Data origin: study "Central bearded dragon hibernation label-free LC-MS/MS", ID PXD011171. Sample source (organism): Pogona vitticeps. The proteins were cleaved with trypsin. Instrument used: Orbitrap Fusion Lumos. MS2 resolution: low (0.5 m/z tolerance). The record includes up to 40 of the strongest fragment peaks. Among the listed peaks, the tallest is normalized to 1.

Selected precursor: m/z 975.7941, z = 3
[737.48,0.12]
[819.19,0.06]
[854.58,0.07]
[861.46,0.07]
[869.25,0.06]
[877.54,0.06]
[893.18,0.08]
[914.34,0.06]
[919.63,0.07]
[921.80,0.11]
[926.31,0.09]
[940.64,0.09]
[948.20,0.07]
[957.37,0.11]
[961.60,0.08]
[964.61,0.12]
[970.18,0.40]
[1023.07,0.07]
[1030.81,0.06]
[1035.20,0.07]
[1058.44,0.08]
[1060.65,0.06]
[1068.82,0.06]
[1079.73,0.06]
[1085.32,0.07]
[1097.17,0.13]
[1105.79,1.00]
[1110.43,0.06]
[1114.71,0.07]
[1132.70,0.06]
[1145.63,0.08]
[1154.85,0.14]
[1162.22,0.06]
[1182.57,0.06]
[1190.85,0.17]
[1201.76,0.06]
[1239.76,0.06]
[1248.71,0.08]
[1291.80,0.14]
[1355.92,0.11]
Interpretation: QSGASDAVPC(cam)NHWSEGGRGSVELAQAVR, about even
Fragment annotation:
y20²⁺ 1105.79
parent-H2O³⁺ 970.18
y22²⁺ 1190.85
y21²⁺ 1154.85
y24²⁺ 1291.80
y20³⁺ 737.48
y26²⁺ 1355.92